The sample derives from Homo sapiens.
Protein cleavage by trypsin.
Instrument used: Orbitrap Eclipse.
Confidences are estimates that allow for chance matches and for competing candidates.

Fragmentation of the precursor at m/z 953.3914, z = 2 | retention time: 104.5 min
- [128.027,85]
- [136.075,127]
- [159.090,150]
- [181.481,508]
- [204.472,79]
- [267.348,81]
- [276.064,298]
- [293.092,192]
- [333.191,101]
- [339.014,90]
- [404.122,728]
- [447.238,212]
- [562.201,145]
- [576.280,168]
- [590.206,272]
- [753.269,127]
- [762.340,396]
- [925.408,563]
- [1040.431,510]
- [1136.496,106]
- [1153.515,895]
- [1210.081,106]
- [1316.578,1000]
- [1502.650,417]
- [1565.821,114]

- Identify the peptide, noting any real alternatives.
  C[+57.0215]DQWYLDYGEENWK
Confidence: 99%
Other possibilities: n/a

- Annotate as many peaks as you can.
  333.191 is y2+, 447.238 is y3+, 576.280 is y4+, 762.340 is y6+, 925.408 is y7+, 1040.431 is y8+, 1153.515 is y9+, 1316.578 is y10+, 1502.650 is y11+, 276.064 is b2+, 404.122 is b3+, 590.206 is b4+, 753.269 is b5+, 1136.496 is y9-NH3+, 136.075 is Y immonium, 159.090 is W immonium

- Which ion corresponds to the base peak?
  The peak at m/z 1316.578 is y10+: the last 10 residues (YLDYGEENWK), charge 1+.

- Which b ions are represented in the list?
  b2, b3, b4 and b5.

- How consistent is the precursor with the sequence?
  Using the theoretical m/z of 953.3911, one obtains an error of +0.4 ppm.